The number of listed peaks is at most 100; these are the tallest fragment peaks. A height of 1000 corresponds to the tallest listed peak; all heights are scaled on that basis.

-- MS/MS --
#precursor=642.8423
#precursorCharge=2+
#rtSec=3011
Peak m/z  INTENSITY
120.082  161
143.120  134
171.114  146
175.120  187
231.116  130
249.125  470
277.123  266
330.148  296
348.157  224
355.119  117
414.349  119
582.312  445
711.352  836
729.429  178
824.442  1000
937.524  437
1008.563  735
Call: EFALLEYLMR, high
Chemical formula: C60H93N13O16S
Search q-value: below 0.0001
Residues the ladder does not order: E1-F2, Y7-M9
Peak annotations: 175.120 -> y1, 582.312 -> y4, 711.352 -> y5, 824.442 -> y6, 937.524 -> y7, 1008.563 -> y8, 277.123 -> b2, 348.157 -> b3, 330.148 -> b3-H2O, 249.125 -> a2, 120.082 -> imm F

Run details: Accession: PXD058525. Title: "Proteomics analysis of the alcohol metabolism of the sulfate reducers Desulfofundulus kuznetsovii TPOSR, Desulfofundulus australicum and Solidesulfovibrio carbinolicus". Recorded for this sample: material: cells; genotype: wild type; treatment: electron donor: ethanol; dose: 20 mM; medium: sulfate basal medium with cobalt and vitamin B12; time: mid-exponential phase. Protease for the digest: trypsin. Mass spectrometer: Orbitrap Exploris 480. Fragmentation method: HCD.